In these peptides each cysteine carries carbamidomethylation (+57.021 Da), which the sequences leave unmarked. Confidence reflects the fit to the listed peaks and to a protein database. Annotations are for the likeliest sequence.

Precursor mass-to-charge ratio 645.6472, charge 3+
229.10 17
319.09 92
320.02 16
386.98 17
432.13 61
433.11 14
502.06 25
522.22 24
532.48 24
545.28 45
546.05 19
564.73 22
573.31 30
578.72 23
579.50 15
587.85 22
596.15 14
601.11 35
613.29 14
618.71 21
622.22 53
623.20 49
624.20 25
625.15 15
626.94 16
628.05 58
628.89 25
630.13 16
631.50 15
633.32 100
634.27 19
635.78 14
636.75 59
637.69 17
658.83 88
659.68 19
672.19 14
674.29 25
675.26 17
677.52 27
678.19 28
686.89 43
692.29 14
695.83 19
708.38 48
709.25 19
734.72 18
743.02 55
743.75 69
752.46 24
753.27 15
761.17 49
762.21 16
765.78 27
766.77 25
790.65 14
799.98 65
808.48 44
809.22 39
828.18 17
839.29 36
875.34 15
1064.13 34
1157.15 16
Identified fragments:
- y3+, 319.09
- y10+++ or b4-H2O+, 386.98
- y4+, 432.13
- y4+ iso1, 433.11
- b10-H2O++, 522.22
- y5+, 545.28
- b11-H2O++, 578.72
- b11++, 587.85
- b6-H2O+, 601.11
- b12-H2O++, 622.22
- b12++, 631.50
- y12++, 658.83
- b7-H2O+, 672.19
- y6+, 674.29
- b13-H2O++, 686.89
- b13++, 695.83
- y13++, 708.38
- b14++, 752.46
- y7+, 761.17
- y7+ iso1, 762.21
- y14++, 765.78
- b15-H2O++, 799.98
- b15++, 809.22
- y15++, 839.29
- y16++, 875.34
Peptide matches:
1. EGAFDVASHM(ox)LSELLGSR: 99%
Formula: C82H131N23O29S
Theoretical neutral mass: 1933.9204 Da
Share of listed intensity explained: 46%
Bond coverage: 10 of 17
From protein: Lipoxygenase (KP509_38G012900, A0A8T2Q1X5)
Position in protein: 90-107
Protein's organism: Ceratopteris richardii
Order taken from the database: E1-G2, A7-L11, G16-R18

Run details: The sample was sourced from Ceratopteris richardii. Conditions of this sample: run type: fraction series; material: frond extract; extract: native extract, size exclusion chromatography. Digestion enzyme: trypsin. These spectra were measured on Orbitrap Fusion. Fragments were measured at unit resolution, so match them within 0.5 m/z.